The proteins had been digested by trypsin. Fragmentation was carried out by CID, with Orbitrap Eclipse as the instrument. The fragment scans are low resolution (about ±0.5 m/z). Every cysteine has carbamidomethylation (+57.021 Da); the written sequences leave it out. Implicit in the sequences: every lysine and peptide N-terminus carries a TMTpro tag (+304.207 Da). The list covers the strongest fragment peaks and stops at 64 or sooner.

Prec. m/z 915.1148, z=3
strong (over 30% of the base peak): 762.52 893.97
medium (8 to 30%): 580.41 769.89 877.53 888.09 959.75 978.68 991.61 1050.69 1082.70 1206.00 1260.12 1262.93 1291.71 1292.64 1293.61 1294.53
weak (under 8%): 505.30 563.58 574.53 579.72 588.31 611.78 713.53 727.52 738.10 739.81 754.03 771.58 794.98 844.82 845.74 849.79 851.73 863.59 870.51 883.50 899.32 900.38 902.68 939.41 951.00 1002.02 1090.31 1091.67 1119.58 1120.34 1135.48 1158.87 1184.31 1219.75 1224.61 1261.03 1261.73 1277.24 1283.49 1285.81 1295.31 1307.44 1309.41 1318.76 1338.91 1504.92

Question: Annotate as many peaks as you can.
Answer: 505.30 y4+, 762.52 y7+ +GSI, 877.53 y8+ +D, 978.68 y9+ +T, 1091.67 y10+ +L, 1318.76 y12+ +LN, 1504.92 y13+ +W, 1082.70 y18++, 580.41 b2+ +CD, 727.52 b3+ +M[Oxidation], 883.50 b4+ +R, 713.53 b8++, 769.89 b9++ +L, 991.61 b13++, 1120.34 b16++ +GSI

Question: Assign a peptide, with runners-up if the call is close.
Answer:
* CDM[Oxidation]RENLWLNLTDGSILCGR - near certain

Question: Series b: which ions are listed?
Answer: b2, b3, b4, b8, b9, b13 and b16.

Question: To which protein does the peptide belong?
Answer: Ubiquitin carboxyl-terminal hydrolase 5 (USP5, P45974), residues 202 to 221.

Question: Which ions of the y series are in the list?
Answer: y4, y7, y8, y9, y10, y12, y13 and y18.

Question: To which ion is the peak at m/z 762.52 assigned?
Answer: The ion y7+ gives the peak at m/z 762.52; it corresponds to the last 7 residues (GSILCGR), charge 1+.